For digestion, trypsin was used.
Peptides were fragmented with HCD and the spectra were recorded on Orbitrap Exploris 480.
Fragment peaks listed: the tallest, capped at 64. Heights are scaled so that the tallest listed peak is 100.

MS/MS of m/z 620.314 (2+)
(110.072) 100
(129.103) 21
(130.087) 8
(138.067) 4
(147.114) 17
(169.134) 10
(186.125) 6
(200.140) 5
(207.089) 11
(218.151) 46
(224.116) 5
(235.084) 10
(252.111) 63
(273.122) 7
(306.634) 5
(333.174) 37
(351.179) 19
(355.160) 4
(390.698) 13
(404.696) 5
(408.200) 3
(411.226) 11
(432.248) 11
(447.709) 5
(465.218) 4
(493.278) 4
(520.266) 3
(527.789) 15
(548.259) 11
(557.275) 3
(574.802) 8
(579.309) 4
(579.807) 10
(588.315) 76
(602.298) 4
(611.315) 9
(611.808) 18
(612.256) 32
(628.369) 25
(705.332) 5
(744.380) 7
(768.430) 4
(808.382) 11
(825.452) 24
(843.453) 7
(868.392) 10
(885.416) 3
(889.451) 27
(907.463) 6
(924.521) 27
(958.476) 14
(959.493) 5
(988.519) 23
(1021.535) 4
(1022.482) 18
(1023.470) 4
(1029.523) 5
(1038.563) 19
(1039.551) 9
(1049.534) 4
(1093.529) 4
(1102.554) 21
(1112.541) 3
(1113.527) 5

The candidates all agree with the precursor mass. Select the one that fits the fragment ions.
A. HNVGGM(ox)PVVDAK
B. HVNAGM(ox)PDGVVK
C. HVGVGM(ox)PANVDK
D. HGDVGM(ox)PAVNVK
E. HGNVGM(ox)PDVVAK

Answer: A
Tally of matched b and y ions: 20 for A, 5 for B, 3 for C, 3 for D and 11 for E.

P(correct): 0.99
Assigned peaks:
ion	m/z
Imm-H	110.072
precursor-64^2	588.315
b2	252.111
y2	218.151
y3	333.174
b6	612.256
y10-64	924.521
y9	889.451
y6	628.369
y9-64	825.452
y10	988.519
y11	1102.554
y1-18	129.103
y11-64	1038.563
b3	351.179
precursor-17^2	611.808
b10	1022.482
y1	147.114
b10-64	958.476
internal PVVD	411.226
y4	432.248
b6-64	548.259
b8	808.382
b2-17	235.084
precursor-18^2	611.315
y1-17	130.087
b8-64	744.380
b9-64	843.453
b9	907.463
b8^2	404.696
b11-64	1029.523
b6^2	306.634
a2	224.116
y2-18	200.140
y8-64	768.430
b11	1093.529
b7^2	355.160
b5	465.218
b4	408.200